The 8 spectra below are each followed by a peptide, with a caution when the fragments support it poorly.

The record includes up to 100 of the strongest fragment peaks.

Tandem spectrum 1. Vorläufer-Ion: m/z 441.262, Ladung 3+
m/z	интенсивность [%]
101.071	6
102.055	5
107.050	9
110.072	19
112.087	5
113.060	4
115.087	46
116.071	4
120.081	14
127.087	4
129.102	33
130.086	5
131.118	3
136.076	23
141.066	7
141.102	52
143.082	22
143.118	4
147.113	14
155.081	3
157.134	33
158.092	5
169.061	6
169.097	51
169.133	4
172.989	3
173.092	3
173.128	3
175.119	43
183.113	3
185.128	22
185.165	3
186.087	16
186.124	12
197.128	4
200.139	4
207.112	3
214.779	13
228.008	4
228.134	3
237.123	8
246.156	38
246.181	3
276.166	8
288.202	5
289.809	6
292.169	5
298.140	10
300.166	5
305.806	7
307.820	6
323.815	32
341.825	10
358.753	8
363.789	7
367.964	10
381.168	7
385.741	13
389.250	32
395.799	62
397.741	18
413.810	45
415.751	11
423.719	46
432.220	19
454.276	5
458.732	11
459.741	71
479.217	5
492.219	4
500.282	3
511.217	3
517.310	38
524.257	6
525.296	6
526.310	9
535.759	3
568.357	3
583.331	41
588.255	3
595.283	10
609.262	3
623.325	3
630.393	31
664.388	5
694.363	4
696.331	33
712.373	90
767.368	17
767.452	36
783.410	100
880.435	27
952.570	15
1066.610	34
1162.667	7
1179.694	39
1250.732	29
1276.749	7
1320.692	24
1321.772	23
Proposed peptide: AAINK[Carbamidomethyl]HIQTLR [likely, 75%]; something unlisted [unlikely, 25%]
Measured neutral mass: 1320.764 Da
Fragment ions:
| m/z | ion |
|---|---|
| 101.071 | immonium Q |
| 110.072 | immonium H |
| 112.087 | immonium R-NH3 |
| 115.087 | a2+ |
| 143.082 | b2+ |
| 158.092 | y1-NH3+ |
| 175.119 | y1+ |
| 186.124 | y3-H2O++ |
| 288.202 | y2+ |
| 389.250 | y3+ |
| 500.282 | y4-NH3+ |
| 517.310 | y4+ |
| 525.296 | y8-NH3++ |
| 630.393 | y5+ |
| 767.452 | y6+ |
| 952.570 | y7+ |
| 1066.610 | y8+ |
| 1162.667 | y9-NH3+ |
| 1179.694 | y9+ |
| 1250.732 | y10+ |
| 1321.772 | parent+ |

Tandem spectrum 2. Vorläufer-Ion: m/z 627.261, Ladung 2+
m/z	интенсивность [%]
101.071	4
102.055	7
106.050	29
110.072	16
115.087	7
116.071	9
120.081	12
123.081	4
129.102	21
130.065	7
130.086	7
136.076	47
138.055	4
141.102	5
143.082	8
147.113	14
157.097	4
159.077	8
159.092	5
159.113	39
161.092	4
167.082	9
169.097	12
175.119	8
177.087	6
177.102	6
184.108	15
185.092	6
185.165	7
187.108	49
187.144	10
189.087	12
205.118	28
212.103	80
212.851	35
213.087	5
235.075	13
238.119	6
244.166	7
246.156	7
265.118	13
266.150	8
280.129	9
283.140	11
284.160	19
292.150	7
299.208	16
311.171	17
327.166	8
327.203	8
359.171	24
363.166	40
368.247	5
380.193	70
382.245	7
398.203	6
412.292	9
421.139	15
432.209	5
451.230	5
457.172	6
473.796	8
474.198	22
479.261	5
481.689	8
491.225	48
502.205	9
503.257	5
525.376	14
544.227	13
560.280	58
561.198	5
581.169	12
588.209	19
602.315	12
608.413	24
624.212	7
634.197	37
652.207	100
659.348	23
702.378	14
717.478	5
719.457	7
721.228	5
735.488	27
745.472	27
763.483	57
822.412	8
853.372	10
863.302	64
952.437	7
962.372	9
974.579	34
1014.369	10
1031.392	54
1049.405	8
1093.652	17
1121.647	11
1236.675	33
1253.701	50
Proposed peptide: M[Oxidation]SGEC[Carbamidomethyl]APNVSVS [confident, 99%]
Theoretical neutral mass: 1252.5064 Da | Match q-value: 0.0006 | Measured neutral mass: 1252.507 Da
Fragment ions:
| m/z | ion |
|---|---|
| 102.055 | immonium E |
| 106.050 | y1+ |
| 187.108 | y2-H2O+ |
| 205.118 | y2+ |
| 235.075 | b2+ |
| 283.140 | int(APN) |
| 292.150 | y3+ |
| 311.171 | int(PNV) |
| 398.203 | int(PNVS) |
| 421.139 | b4+ |
| 581.169 | b5+ |
| 588.209 | b6-CH4SO+ |
| 602.315 | y6+ |
| 624.212 | a6+ |
| 634.197 | b6-H2O+ |
| 652.207 | b6+ |
| 863.302 | b8+ |
| 962.372 | b9+ |
| 1031.392 | b10-H2O+ |
| 1049.405 | b10+ |

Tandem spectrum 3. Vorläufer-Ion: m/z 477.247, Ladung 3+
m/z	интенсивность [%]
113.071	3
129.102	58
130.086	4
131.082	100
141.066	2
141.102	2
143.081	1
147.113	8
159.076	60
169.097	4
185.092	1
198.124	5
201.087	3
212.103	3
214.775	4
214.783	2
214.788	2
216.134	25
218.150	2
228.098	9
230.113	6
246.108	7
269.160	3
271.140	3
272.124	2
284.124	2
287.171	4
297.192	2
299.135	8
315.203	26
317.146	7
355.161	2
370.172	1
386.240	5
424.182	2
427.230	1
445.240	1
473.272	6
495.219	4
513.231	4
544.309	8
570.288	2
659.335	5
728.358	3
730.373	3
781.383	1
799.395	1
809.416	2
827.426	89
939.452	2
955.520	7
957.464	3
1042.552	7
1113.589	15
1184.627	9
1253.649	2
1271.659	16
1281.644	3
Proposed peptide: TGGTKNFEGAVYGK via the M+1 peak [possible, 55%]; something unlisted [possible, 45%]
Measured neutral mass: 1428.719 Da (M+1 peak)
Fragment ions:
| m/z | ion |
|---|---|
| 129.102 | y1-H2O+ |
| 130.086 | y1-NH3+ |
| 131.082 | a2+ |
| 141.066 | b2-H2O+ |
| 147.113 | y1+ |
| 159.076 | b2+ |
| 269.160 | int(GTK-H2O) |
| 271.140 | b6-H2O++ |
| 287.171 | int(GTK) |
| 299.135 | b4-H2O+ |
| 317.146 | b4+ |
| 427.230 | b5-H2O+ |
| 445.240 | b5+ |

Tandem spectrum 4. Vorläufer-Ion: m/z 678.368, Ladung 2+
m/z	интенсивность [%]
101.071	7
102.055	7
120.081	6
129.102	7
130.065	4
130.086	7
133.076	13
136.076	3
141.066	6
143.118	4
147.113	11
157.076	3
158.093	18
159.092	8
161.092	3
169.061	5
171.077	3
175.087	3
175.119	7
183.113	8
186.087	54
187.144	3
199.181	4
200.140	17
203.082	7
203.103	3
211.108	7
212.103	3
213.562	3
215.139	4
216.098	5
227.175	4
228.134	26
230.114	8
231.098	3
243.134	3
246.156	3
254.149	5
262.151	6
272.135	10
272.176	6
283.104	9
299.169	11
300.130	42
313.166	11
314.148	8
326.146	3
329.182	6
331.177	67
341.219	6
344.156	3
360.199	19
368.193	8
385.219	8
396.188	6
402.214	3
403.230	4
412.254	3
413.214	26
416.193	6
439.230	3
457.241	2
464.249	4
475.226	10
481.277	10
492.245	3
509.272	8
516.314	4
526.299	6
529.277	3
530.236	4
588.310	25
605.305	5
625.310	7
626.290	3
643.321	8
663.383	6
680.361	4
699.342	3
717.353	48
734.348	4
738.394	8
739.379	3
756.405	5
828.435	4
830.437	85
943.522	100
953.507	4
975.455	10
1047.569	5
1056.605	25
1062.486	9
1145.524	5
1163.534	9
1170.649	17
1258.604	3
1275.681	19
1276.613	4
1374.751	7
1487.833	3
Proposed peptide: unknown
Measured neutral mass: 1354.721 Da

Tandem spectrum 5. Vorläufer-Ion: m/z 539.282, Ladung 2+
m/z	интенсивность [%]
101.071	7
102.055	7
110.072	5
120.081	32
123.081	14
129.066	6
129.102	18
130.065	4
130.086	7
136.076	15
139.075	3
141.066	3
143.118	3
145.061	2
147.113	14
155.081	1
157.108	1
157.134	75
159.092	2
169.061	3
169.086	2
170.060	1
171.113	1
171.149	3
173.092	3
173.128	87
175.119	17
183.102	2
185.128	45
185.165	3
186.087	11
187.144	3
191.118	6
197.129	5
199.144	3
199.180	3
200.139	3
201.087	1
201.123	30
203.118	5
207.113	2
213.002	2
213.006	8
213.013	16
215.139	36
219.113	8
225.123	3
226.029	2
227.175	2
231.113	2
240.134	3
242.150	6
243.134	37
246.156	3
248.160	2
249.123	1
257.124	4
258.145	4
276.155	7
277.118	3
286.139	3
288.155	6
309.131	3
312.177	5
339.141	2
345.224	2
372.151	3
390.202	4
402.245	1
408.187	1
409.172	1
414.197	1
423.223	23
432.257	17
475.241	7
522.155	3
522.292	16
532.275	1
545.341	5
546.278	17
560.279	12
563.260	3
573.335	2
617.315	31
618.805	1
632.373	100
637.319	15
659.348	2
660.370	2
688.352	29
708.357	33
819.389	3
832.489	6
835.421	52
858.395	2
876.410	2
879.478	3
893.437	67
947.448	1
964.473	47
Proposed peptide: LEFAAAYHR [probable, 90%]
Theoretical neutral mass: 1076.5403 Da | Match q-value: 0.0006 | Measured neutral mass: 1076.549 Da
Fragment ions:
| m/z | ion |
|---|---|
| 102.055 | immonium E |
| 110.072 | immonium H |
| 120.081 | immonium F |
| 136.076 | immonium Y |
| 157.108 | y1-H2O+ |
| 175.119 | y1+ |
| 215.139 | a2+ |
| 225.123 | b2-H2O+ |
| 243.134 | b2+ |
| 312.177 | y2+ |
| 390.202 | b3+ |
| 475.241 | y3+ |
| 532.275 | b5+ |
| 546.278 | y4+ |
| 617.315 | y5+ |
| 688.352 | y6+ |
| 835.421 | y7+ |

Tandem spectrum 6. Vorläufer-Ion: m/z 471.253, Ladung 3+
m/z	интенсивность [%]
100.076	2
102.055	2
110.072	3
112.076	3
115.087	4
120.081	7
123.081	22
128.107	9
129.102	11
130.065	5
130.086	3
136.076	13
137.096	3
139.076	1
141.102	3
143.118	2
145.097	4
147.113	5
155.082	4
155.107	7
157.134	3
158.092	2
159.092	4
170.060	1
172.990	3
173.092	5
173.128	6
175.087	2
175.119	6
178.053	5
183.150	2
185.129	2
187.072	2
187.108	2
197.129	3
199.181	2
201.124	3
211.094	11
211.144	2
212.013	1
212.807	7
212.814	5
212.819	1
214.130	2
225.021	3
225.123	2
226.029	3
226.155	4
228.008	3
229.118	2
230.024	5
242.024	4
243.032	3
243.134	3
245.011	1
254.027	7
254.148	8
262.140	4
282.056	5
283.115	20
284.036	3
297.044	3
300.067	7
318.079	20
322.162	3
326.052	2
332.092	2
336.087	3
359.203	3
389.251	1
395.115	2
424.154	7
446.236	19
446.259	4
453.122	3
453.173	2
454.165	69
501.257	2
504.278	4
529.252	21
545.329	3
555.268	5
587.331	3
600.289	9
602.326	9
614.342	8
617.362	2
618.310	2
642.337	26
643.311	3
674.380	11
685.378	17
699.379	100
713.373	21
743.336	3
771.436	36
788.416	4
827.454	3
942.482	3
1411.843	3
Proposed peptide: GRWELAPK[Formyl]SSPR [probable, 90%]
Theoretical neutral mass: 1410.7368 Da | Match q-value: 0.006 | Measured neutral mass: 1410.737 Da
Fragment ions:
| m/z | ion |
|---|---|
| 102.055 | immonium E |
| 158.092 | y1-NH3+ |
| 159.092 | immonium W |
| 175.119 | y1+ |
| 214.130 | b2+ |
| 359.203 | y3+ |
| 446.236 | y4+ |
| 501.257 | a4+ |
| 529.252 | b4+ |
| 602.326 | y5+ |
| 614.342 | a5+ |
| 642.337 | b5+ |
| 685.378 | a6+ |
| 699.379 | y6+ |
| 713.373 | b6+ |

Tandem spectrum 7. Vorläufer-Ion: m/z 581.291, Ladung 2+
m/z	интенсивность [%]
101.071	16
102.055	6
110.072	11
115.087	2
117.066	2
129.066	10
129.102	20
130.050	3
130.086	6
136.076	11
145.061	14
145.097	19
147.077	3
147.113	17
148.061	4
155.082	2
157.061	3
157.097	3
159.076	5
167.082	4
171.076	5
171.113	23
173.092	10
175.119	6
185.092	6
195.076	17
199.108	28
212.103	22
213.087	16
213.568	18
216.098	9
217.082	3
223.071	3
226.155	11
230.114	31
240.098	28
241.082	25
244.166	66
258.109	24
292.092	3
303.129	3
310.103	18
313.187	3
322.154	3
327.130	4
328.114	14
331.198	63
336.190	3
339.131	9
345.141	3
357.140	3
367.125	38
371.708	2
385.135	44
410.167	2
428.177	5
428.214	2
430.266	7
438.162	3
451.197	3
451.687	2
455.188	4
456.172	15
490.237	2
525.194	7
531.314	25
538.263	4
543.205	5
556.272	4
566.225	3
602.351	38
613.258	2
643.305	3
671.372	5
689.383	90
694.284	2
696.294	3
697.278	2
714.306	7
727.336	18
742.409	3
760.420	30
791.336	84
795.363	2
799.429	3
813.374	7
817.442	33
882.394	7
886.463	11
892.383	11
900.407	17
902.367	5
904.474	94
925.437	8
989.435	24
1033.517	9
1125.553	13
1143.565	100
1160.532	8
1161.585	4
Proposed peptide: QESGASATVSPK [likely, 75%]; something unlisted [unlikely, 25%]
Measured neutral mass: 1160.567 Da
Fragment ions:
| m/z | ion |
|---|---|
| 101.071 | a1+ |
| 102.055 | immonium E |
| 117.066 | int(SG-CO) |
| 129.066 | int(GA) |
| 129.102 | y1-H2O+ |
| 130.086 | y1-NH3+ |
| 145.061 | int(SG) |
| 145.097 | int(AT-CO) |
| 147.113 | y1+ |
| 155.082 | int(AT-H2O) |
| 157.097 | int(SP-CO) |
| 159.076 | int(AS) |
| 167.082 | int(SP-H2O) |
| 173.092 | int(AT) |
| 185.092 | int(SP) |
| 216.098 | int(SGA) |
| 217.082 | int(ES) |
| 226.155 | y2-H2O+ |
| 230.114 | a2+ |
| 240.098 | b2-H2O+ |
| 241.082 | b2-NH3+ |
| 244.166 | y2+ |
| 258.109 | b2+ |
| 303.129 | int(SGAS) |
| 313.187 | y3-H2O+ |
| 327.130 | b3-H2O+ |
| 328.114 | b3-NH3+ |
| 331.198 | y3+ |
| 336.190 | y7-H2O++ |
| 345.141 | b3+ |
| 371.708 | y8-H2O++ |
| 385.135 | b4-NH3+ |
| 430.266 | y4+ |
| 455.188 | b5-H2O+ |
| 456.172 | b5-NH3+ |
| 531.314 | y5+ |
| 543.205 | b6-NH3+ |
| 602.351 | y6+ |
| 613.258 | b7-H2O+ |
| 671.372 | y7-H2O+ |
| 689.383 | y7+ |
| 714.306 | b8-H2O+ |
| 742.409 | y8-H2O+ |
| 760.420 | y8+ |
| 799.429 | y9-H2O+ |
| 813.374 | b9-H2O+ |
| 817.442 | y9+ |
| 886.463 | y10-H2O+ |
| 900.407 | b10-H2O+ |
| 904.474 | y10+ |
| 1033.517 | y11+ |

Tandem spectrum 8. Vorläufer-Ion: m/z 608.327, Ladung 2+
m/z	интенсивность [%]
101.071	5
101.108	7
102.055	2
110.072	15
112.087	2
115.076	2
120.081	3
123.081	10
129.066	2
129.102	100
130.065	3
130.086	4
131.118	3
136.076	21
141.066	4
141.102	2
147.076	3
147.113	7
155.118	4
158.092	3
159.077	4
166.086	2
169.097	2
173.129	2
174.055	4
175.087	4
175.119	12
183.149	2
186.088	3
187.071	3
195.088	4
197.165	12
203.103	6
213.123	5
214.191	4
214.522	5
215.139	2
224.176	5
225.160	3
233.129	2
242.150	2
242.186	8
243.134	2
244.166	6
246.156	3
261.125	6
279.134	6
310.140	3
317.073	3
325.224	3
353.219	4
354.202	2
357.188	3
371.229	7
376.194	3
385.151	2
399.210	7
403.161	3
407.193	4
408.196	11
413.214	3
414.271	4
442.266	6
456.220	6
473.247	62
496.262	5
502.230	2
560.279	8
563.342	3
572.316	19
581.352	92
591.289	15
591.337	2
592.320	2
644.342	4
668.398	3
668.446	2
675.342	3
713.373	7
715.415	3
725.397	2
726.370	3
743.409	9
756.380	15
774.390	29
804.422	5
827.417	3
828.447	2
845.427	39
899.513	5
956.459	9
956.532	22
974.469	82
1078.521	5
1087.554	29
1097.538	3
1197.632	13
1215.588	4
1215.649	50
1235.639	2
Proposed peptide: KIEAW[Oxidation]VPGSGR [probable, 90%]
Theoretical neutral mass: 1214.6408 Da | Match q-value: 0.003 | Measured neutral mass: 1214.639 Da
Fragment ions:
| m/z | ion |
|---|---|
| 101.108 | a1+ |
| 102.055 | immonium E |
| 112.087 | immonium R-NH3 |
| 158.092 | y1-NH3+ |
| 175.119 | y1+ |
| 214.191 | a2+ |
| 224.176 | b2-H2O+ |
| 225.160 | b2-NH3+ |
| 242.186 | b2+ |
| 353.219 | b3-H2O+ |
| 354.202 | b3-NH3+ |
| 371.229 | b3+ |
| 376.194 | y4+ |
| 385.151 | int(EAW[Oxidation]-H2O) |
| 403.161 | int(EAW[Oxidation]) |
| 414.271 | a4+ |
| 442.266 | b4+ |
| 456.220 | y5-NH3+ |
| 473.247 | y5+ |
| 502.230 | int(EAW[Oxidation]V) |
| 572.316 | y6+ |
| 644.342 | b5+ |
| 715.415 | a6+ |
| 725.397 | b6-H2O+ |
| 743.409 | b6+ |
| 756.380 | y7-H2O+ |
| 774.390 | y7+ |
| 827.417 | y8-H2O+ |
| 845.427 | y8+ |
| 956.459 | y9-H2O+ |
| 974.469 | y9+ |
| 1087.554 | y10+ |
| 1215.649 | parent+ |

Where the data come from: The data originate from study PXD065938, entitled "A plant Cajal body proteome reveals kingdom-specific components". The sample was prepared from Nicotiana benthamiana. Protease used: trypsin. The software merged each recognised isotope cluster into one peak at charge 1.